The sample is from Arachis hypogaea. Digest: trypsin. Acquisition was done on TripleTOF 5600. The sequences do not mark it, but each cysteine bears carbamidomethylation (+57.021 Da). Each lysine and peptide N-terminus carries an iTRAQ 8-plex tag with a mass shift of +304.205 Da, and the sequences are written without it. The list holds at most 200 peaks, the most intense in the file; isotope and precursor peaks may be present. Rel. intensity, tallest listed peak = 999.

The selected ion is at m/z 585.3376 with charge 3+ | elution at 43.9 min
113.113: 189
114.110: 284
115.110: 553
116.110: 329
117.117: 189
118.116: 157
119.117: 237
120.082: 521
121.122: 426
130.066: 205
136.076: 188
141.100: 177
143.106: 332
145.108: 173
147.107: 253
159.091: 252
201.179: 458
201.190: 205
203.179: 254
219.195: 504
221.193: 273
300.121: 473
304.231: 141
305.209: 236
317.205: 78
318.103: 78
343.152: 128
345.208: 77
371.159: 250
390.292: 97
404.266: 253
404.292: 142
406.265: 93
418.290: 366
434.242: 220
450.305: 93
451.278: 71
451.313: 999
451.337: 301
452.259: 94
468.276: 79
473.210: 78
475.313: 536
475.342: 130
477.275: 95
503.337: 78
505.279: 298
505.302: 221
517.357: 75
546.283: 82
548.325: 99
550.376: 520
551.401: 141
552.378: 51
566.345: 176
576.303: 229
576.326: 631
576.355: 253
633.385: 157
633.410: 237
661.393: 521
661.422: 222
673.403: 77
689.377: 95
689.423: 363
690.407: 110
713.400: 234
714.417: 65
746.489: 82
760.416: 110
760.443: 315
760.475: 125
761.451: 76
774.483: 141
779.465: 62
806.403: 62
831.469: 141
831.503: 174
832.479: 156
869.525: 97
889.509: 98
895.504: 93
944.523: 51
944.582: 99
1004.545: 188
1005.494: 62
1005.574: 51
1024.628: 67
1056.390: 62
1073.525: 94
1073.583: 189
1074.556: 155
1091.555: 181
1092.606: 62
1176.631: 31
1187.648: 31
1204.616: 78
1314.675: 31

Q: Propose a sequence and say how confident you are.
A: LGWIDDSIVK
Confidence: 99%

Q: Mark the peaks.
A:
451.313,y(1) +K
550.376,y(2) +V
418.290,b(1) +L
475.313,b(2) +G
661.393,b(3) +W
774.483,b(4) +I
889.509,b(5) +D
1004.545,b(6) +D
1091.555,b(7) +S
1204.616,b(8) +I
1073.525,b(7)-18
390.292,a(1)
633.410,a(3)
159.091,immonium W
305.209,tag ion
113.113,reporter ion
114.110,reporter ion
115.110,reporter ion
116.110,reporter ion
117.117,reporter ion
118.116,reporter ion
119.117,reporter ion
121.122,reporter ion

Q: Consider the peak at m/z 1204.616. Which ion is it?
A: The ion observed at m/z 1204.616 is b(8). It represents the first 8 residues (LGWIDDSI), charge 1+.

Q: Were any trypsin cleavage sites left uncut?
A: None.